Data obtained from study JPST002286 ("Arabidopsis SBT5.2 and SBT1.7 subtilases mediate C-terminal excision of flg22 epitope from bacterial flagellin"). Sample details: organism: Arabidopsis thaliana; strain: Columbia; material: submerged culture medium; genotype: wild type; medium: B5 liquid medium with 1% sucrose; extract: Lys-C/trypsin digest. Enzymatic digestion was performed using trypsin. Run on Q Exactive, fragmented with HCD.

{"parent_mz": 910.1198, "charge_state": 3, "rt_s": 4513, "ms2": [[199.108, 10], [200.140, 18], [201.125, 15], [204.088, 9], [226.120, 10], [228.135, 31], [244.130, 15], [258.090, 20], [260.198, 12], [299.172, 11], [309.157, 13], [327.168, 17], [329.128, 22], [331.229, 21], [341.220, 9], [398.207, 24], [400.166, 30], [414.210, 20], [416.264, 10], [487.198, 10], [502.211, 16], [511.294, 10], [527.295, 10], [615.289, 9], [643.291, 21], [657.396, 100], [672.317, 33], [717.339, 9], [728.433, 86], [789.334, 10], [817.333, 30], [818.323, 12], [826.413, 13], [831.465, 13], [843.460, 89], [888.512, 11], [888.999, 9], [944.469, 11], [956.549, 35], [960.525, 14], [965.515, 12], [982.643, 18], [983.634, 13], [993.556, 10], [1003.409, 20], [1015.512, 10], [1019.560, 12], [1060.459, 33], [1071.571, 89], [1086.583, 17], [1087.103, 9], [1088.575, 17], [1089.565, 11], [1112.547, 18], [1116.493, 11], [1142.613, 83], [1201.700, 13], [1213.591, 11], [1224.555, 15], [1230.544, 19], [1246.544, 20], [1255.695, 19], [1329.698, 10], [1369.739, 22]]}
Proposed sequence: SGVPC[+57.0215]AASC[+57.0215]GLWLNLADLDAPTQALK (0.99)
Chemical formula: C118H190N32O38S2
Theoretical neutral mass: 2727.3360 Da
Mass error: +0.6 ppm
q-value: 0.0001
Order not shown by the fragments: S1-V3, P4-A7, S8-L11, P21-A24, L25-K26
Fragment matches: 199.108: int PT | 200.140: int LN-CO | 226.120: b3-H2O | 228.135: int LN | 244.130: b3 | 258.090: int PC[+57.0215] | 260.198: y2 | 299.172: int NLA | 309.157: int PTQ-H2O | 327.168: int PTQ | 329.128: int PC[+57.0215]A | 341.220: int LNL | 398.207: int APTQ | 400.166: int PC[+57.0215]AA | 487.198: int PC[+57.0215]AAS | 643.291: b7 | 657.396: y6 | 728.433: y7 | 843.460: y8 | 956.549: y9 | 1060.459: b11 | 1071.571: y10 | 1142.613: y11 | 1246.544: b12 | 1255.695: y12 | 1369.739: y13